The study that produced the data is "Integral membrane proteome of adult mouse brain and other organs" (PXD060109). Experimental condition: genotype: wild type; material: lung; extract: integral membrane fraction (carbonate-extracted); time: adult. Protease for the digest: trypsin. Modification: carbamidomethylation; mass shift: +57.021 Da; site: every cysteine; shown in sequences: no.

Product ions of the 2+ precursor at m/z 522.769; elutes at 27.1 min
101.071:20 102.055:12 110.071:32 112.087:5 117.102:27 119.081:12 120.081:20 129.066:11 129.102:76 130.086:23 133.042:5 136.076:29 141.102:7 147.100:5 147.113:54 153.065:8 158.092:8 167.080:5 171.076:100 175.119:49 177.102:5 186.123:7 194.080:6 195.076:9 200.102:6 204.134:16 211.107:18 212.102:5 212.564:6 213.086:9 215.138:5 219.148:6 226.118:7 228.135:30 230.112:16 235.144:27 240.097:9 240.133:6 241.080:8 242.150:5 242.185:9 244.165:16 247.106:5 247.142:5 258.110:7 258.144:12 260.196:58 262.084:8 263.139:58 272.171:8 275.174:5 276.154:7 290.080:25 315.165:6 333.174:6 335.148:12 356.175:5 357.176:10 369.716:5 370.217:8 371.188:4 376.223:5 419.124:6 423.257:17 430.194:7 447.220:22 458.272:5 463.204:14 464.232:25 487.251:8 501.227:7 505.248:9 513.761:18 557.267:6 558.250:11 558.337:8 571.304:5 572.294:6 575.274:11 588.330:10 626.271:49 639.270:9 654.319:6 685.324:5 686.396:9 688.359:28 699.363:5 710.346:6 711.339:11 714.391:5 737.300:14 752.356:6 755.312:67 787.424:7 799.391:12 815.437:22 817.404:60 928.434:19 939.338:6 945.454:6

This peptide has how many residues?
9 amino acid residues.

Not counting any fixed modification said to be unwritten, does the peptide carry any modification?
No reportable modification.

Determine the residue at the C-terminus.
Residue: lysine (K).

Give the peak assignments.
147.113 → y1 +K
204.134 → y2 +G
333.174 → y3 +E
447.220 → y4 +N
575.274 → y5 +Q
688.359 → y6 +L
817.404 → y7 +E
945.454 → y8 +Q
228.135 → b2 +VQ
357.176 → b3 +E
129.102 → y1-H2O
130.086 → y1-NH3
186.123 → y2-H2O
315.165 → y3-H2O
430.194 → y4-NH3
557.267 → y5-H2O
558.250 → y5-NH3
799.391 → y7-H2O
928.434 → y8-NH3
464.232 → y8-H2O++
211.107 → b2-NH3
513.761 → precursor-H2O++
101.071 → immonium Q
102.055 → immonium E

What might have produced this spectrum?
1. VQELQNEGK (prob. 99%)

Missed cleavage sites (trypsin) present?
Missed cleavages: none.

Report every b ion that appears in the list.
b2 and b3.

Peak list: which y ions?
y1, y2, y3, y4, y5, y6, y7 and y8.

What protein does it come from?
Copper-transporting ATPase 2 (Atp7b, Q64446), residues 1249 to 1257.